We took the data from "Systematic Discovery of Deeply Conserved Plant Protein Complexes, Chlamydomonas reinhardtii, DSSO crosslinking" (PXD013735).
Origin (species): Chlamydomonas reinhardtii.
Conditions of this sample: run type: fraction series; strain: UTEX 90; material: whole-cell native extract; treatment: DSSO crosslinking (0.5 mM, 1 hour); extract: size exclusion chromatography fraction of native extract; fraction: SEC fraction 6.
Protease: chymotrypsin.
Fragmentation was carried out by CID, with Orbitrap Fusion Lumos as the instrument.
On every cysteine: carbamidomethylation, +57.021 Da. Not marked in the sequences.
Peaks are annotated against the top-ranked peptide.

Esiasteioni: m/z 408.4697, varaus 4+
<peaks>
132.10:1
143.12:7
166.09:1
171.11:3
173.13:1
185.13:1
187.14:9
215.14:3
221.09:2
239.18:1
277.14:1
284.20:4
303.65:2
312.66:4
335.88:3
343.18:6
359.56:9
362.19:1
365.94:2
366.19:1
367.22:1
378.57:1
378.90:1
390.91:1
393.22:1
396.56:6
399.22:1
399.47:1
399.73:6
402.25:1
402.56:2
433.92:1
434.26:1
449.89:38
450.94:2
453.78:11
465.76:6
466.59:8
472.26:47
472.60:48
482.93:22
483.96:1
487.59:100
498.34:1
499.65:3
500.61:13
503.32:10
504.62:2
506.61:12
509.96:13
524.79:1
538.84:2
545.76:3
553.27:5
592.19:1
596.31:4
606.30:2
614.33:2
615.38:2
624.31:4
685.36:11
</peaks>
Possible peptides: no confident match